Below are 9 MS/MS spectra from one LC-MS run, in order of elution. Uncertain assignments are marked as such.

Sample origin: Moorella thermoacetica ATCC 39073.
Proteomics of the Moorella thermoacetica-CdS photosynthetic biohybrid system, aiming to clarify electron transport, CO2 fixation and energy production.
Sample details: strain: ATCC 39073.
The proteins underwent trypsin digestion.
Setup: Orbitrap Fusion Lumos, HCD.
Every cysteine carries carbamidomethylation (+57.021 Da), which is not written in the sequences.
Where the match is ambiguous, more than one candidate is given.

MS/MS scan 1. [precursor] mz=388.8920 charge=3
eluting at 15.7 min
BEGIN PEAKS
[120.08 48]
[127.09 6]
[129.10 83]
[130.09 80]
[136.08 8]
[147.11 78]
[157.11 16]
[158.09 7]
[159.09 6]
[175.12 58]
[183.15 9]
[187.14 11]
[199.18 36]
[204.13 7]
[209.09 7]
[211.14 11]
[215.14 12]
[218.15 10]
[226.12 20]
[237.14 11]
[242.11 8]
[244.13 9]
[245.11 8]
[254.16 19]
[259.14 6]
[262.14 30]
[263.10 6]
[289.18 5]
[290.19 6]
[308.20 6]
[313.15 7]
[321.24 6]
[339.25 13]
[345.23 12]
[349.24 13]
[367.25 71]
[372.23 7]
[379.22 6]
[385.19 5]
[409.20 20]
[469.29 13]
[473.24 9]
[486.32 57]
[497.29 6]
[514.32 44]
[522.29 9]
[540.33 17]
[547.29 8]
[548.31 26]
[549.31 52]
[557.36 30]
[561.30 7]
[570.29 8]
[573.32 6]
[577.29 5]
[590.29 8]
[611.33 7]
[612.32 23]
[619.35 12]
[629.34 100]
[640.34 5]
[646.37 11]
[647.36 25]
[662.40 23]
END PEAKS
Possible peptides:
1) RHLGLDQVAR: weak
Ions assigned: {"y1-H2O": 157.11, "y1-NH3": 158.09, "y1": 175.12, "b5 2+": 289.18, "y3": 345.23, "y5-H2O": 570.29}

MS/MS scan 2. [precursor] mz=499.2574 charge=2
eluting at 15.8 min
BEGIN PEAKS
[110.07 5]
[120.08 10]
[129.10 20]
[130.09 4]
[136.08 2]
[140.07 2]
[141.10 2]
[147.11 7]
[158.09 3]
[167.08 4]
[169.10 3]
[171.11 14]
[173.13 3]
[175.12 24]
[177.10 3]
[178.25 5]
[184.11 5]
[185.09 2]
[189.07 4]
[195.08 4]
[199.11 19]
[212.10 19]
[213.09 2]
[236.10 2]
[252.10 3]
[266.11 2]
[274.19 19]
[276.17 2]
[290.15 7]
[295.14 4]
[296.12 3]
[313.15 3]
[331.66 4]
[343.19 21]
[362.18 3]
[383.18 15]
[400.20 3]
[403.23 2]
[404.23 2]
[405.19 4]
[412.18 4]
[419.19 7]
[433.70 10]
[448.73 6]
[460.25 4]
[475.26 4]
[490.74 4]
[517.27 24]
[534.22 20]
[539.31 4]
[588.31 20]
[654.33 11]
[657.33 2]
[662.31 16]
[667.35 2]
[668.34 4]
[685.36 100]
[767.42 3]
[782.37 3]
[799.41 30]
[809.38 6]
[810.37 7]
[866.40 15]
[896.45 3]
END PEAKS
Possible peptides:
1) TPNPAGGEVR: very strong
Precursor mass error: +1.4 ppm
Explained intensity: 60%
Ions assigned: {"int PA-CO": 141.10, "y1-NH3": 158.09, "int PA": 169.10, "a2": 171.11, "y1": 175.12, "int PN-CO": 184.11, "b2": 199.11, "int PN": 212.10, "y2": 274.19, "b3-H2O": 295.14, "b3-NH3": 296.12, "b3": 313.15, "y7 2+": 343.19, "y3": 403.23, "int PAGGE": 412.18, "y9 2+": 448.73, "y4": 460.25, "prec-NH3 2+": 490.74, "y5": 517.27, "y6": 588.31, "y7-H2O": 667.35, "y7-NH3": 668.34, "y7": 685.36, "y8": 799.41, "y9": 896.45}

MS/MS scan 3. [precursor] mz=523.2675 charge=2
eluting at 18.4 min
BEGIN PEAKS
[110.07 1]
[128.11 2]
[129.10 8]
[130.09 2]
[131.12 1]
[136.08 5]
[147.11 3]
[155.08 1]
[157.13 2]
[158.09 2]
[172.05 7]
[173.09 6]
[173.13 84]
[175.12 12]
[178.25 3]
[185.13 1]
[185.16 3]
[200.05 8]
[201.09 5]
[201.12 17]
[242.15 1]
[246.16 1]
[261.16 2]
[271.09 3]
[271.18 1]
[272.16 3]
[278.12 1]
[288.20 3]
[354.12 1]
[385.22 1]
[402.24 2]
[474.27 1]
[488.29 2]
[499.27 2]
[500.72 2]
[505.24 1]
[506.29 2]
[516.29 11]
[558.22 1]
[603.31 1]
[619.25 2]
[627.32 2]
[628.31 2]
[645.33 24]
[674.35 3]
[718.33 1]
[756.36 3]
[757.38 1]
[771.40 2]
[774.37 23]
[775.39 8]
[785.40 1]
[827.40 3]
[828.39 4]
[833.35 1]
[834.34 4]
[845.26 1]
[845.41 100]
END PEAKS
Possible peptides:
1) SIAEENNIR: very strong
Precursor mass error: +0.4 ppm
Explained intensity: 78%
Ions assigned: {"int IA-CO": 157.13, "y1-NH3": 158.09, "int AE-CO": 173.09, "a2": 173.13, "y1": 175.12, "int IA": 185.13, "int AE": 201.09, "b2": 201.12, "y2-NH3": 271.18, "b3": 272.16, "y2": 288.20, "y3-NH3": 385.22, "y3": 402.24, "y4-NH3": 499.27, "y4": 516.29, "y5-H2O": 627.32, "y5-NH3": 628.31, "y5": 645.33, "y6-H2O": 756.36, "y6": 774.37, "y7-H2O": 827.40, "y7-NH3": 828.39, "y7": 845.41}

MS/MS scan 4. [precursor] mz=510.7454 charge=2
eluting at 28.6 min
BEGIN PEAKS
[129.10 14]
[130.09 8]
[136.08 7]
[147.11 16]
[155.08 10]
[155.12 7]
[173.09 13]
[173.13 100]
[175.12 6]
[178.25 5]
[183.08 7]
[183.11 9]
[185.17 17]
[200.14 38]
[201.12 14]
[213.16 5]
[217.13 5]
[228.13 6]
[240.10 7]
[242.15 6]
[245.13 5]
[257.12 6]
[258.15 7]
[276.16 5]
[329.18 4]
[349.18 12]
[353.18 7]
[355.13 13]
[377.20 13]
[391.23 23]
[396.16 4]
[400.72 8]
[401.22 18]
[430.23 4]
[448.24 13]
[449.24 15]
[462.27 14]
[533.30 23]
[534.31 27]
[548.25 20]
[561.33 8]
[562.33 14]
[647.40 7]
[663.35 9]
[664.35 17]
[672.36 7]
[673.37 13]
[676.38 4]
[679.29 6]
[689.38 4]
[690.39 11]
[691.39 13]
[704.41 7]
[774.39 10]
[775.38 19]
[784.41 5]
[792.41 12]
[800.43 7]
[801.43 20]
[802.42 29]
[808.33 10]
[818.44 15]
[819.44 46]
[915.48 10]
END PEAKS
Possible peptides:
1) VIEMPCSGK: strong
Precursor mass error: -1.7 ppm
Explained intensity: 11%
Ions assigned: {"y1-H2O": 129.10, "y1-NH3": 130.09, "y1": 147.11, "a2": 185.17, "b2": 213.16, "y5": 548.25, "y6": 679.29, "y7": 808.33}
Apparently also in the isolation window: SLQQLATEK, 2+, precursor 509.28. Ions: b2 201.12, y2 276.16, b3 329.18, y3 377.20, y4 448.24, y5 561.33, y6 689.38

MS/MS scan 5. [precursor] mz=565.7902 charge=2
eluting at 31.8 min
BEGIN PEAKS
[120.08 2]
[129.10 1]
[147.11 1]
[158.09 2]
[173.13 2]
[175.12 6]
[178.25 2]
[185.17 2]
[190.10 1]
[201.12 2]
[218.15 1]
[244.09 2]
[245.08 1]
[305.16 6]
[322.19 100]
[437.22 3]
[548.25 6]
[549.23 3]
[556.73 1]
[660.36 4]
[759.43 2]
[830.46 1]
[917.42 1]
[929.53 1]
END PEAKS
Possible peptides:
1) GADQVAELEAK: strong
Precursor mass error: +3.8 ppm
Explained intensity: 9%
Ions assigned: {"y1-H2O": 129.10, "y1": 147.11, "y2-NH3": 201.12, "y2": 218.15, "b3": 244.09, "y6": 660.36, "y7": 759.43}

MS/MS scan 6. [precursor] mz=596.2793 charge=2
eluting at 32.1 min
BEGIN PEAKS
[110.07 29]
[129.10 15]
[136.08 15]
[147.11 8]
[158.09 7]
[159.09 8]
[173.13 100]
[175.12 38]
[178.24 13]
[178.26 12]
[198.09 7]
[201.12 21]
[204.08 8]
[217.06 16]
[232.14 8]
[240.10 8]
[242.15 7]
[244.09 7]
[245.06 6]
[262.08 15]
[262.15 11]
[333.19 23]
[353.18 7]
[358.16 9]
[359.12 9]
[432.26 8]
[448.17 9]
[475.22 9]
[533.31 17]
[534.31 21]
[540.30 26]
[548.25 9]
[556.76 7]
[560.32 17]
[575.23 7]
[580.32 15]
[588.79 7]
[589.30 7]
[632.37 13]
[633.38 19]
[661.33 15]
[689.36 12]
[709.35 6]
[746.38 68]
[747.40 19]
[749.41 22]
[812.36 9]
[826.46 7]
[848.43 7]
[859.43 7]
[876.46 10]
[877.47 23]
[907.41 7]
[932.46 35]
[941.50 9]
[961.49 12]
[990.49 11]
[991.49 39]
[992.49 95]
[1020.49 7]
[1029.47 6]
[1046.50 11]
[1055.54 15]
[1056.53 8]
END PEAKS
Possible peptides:
1) CAEGILGGSDGR: strong
Precursor mass error: +7.6 ppm
Explained intensity: 8%
Organism: Moorella thermoacetica
Ions assigned: {"y1-NH3": 158.09, "y1": 175.12, "a2": 204.08, "y2": 232.14, "y6": 548.25, "y7": 661.33}
Apparently also in the isolation window: M[Oxidation]NWGEQVASR, 2+, precursor 597.27. Ions: b2 262.08, y2 262.15, y3 333.19, y4 432.26, b3 448.17, y5 560.32, y6 689.36, y7 746.38, y8 932.46, y9 1046.50

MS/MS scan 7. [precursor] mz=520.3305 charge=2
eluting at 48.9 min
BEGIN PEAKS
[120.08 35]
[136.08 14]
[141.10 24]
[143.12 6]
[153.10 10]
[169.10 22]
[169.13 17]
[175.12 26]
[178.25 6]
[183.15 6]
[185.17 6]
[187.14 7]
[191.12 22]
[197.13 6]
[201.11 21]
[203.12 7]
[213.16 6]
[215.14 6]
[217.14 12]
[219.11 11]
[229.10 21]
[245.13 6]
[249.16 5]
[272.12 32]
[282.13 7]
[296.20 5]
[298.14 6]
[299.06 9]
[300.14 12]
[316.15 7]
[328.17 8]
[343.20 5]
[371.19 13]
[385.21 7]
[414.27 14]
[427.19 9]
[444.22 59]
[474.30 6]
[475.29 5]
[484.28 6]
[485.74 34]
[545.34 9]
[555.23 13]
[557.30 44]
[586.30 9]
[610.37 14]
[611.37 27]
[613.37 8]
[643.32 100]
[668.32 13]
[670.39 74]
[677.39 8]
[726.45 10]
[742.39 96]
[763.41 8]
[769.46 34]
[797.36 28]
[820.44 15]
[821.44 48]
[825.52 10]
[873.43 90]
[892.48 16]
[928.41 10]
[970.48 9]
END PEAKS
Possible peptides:
1) LTVLAQPLGK: strong
Precursor mass error: +2.6 ppm
Explained intensity: 5%
Ions assigned: {"a2": 187.14, "b2-H2O": 197.13, "b2": 215.14, "b3-H2O": 296.20, "y4": 414.27, "y6": 613.37, "y7": 726.45, "y8": 825.52}
Apparently also in the isolation window: APMVGTFYR, 2+, precursor 521.26. Ions: b2 169.10, y1 175.12, b3 300.14, y4 586.30, y5 643.32, y6 742.39, y7 873.43, y8 970.48

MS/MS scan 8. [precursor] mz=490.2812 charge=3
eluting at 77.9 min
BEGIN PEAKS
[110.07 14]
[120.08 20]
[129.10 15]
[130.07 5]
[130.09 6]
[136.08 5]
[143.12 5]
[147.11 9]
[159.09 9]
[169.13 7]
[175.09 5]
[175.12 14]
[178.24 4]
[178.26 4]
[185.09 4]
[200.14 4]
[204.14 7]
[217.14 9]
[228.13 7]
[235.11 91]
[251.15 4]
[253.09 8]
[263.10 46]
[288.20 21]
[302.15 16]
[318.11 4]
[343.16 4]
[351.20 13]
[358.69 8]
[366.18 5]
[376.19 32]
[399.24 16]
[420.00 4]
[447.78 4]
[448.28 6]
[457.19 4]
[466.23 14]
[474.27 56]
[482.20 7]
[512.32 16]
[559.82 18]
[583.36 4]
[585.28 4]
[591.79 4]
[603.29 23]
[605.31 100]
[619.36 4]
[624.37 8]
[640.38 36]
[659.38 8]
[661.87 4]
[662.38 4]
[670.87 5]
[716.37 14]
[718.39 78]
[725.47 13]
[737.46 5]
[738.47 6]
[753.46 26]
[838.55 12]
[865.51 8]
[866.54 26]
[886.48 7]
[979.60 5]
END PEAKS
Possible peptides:
1) RLEIAGLLHDFGK: very strong
Precursor mass error: +1.3 ppm
Explained intensity: 37%
Ions assigned: {"immonium H": 110.07, "immonium F": 120.08, "y1-H2O": 129.10, "y1-NH3": 130.09, "y1": 147.11, "y2": 204.14, "y5 2+": 302.15, "y3": 351.20, "y6 2+": 358.69, "int LHD": 366.18, "b3": 399.24, "y4": 466.23, "b4": 512.32, "b10 2+": 559.82, "b5": 583.36, "y5-H2O": 585.28, "y5": 603.29, "b6": 640.38, "b12 2+": 661.87, "b12 2+ M+1": 662.38, "y6": 716.37, "a7": 725.47, "b7": 753.46, "a8": 838.55, "b8": 866.54, "y8": 886.48}

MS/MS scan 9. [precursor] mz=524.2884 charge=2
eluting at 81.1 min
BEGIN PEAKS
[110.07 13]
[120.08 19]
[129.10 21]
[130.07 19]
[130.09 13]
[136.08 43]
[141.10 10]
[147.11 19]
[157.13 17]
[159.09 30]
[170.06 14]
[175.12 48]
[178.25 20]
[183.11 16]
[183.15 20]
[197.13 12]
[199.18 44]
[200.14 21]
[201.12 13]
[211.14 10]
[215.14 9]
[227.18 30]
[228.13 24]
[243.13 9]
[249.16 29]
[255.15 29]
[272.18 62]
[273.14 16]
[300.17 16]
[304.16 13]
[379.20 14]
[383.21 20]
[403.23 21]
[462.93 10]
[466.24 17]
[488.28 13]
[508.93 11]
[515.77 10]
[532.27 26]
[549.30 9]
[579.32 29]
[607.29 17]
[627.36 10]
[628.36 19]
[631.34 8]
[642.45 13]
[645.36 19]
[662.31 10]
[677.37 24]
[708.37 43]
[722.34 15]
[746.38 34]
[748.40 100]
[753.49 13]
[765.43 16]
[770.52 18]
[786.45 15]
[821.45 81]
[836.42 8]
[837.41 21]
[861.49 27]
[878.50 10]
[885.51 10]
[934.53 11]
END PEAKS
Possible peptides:
1) WLAGAGITMK: very strong
Precursor mass error: +3.8 ppm
Explained intensity: 27%
Ions assigned: {"y1-H2O": 129.10, "y1-NH3": 130.09, "y1": 147.11, "immonium W": 159.09, "a2": 272.18, "b2": 300.17, "y3": 379.20, "prec-NH3 2+": 515.77, "y5-NH3": 532.27, "y5": 549.30, "y7": 677.37, "y8": 748.40, "y9": 861.49}
Apparently also in the isolation window: LLLELAGYR, 2+, precursor 524.31. Ions: y1 175.12, b2 227.18, y4 466.24, y5 579.32, y6 708.37, y7 821.45, y8 934.53